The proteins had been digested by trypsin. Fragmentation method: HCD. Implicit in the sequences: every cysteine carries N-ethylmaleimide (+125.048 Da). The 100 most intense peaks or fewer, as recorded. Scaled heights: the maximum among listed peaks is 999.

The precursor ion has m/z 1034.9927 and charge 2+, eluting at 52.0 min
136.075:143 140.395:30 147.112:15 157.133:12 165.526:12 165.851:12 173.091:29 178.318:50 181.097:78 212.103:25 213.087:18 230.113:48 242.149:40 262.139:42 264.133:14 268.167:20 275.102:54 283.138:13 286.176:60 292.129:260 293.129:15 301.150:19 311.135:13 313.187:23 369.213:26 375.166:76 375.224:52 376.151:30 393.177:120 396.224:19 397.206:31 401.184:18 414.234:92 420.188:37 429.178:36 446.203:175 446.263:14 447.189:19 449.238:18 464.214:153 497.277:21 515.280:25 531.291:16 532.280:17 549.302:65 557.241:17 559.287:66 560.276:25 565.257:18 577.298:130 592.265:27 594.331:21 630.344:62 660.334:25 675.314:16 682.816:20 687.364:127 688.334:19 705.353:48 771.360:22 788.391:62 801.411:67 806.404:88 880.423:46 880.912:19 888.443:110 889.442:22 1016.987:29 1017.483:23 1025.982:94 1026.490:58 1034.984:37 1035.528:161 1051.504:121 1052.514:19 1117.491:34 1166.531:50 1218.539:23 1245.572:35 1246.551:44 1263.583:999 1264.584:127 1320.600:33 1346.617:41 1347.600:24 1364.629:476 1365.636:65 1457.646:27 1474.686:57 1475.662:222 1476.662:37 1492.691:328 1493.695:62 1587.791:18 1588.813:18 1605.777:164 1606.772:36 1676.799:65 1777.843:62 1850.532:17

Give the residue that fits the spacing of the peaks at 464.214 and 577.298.
Between the peaks lies a gap of 113.084, matching leucine or isoleucine (L/I), for which the residue mass is 113.084.

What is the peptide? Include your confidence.
YQTAIQTPDYSNGPSALDK (secure)

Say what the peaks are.
| m/z | ion |
|---|---|
| 136.075 | imm Y |
| 147.112 | y1 |
| 173.091 | internal TA |
| 212.103 | internal QT-H2O |
| 213.087 | internal PD |
| 230.113 | internal QT |
| 242.149 | internal IQ |
| 262.139 | y2 |
| 264.133 | a2 |
| 268.167 | internal TAI-H2O |
| 275.102 | b2-NH3 |
| 283.138 | internal QTA-H2O |
| 286.176 | internal TAI |
| 292.129 | b2 |
| 293.129 | b2 iso1 |
| 301.150 | internal QTA |
| 313.187 | internal AIQ |
| 369.213 | internal PSAL |
| 375.166 | b3-H2O |
| 375.224 | y3 |
| 376.151 | b3-NH3 |
| 393.177 | b3 |
| 414.234 | internal QTAI |
| 446.203 | b4-H2O |
| 446.263 | y4 |
| 447.189 | b4-NH3 |
| 464.214 | b4 |
| 515.280 | y5-H2O |
| 549.302 | a5 |
| 559.287 | b5-H2O |
| 560.276 | b5-NH3 |
| 577.298 | b5 |
| 630.344 | y6 |
| 682.816 | y13 2+ |
| 687.364 | y7 |
| 688.334 | b6-NH3 |
| 705.353 | b6 |
| 788.391 | b7-H2O |
| 801.411 | y8 |
| 806.404 | b7 |
| 880.423 | y17-H2O 2+ |
| 880.912 | y17-NH3 2+ |
| 888.443 | y9 |
| 889.442 | y9 iso1 |
| 1025.982 | precursor-H2O 2+ |
| 1026.490 | precursor-H2O 2+ iso1 |
| 1051.504 | y10 |
| 1052.514 | y10 iso1 |
| 1166.531 | y11 |
| 1245.572 | y12-H2O |
| 1246.551 | y12-NH3 |
| 1263.583 | y12 |
| 1264.584 | y12 iso1 |
| 1346.617 | y13-H2O |
| 1347.600 | y13-NH3 |
| 1364.629 | y13 |
| 1365.636 | y13 iso1 |
| 1474.686 | y14-H2O |
| 1475.662 | y14-NH3 |
| 1476.662 | y14-NH3 iso1 |
| 1492.691 | y14 |
| 1493.695 | y14 iso1 |
| 1605.777 | y15 |
| 1606.772 | y15 iso1 |
| 1676.799 | y16 |
| 1777.843 | y17 |

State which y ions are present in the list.
y1, y2, y3, y4, y6, y7, y8, y9, y10, y11, y12, y13, y14, y15, y16 and y17.

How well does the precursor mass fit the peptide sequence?
The theoretical value, m/z 1034.9947, yields a relative error of -2.0 ppm.

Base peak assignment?
m/z 1263.583 is labelled y12, which refers to the last 12 residues (PDYSNGPSALDK), charge 1+.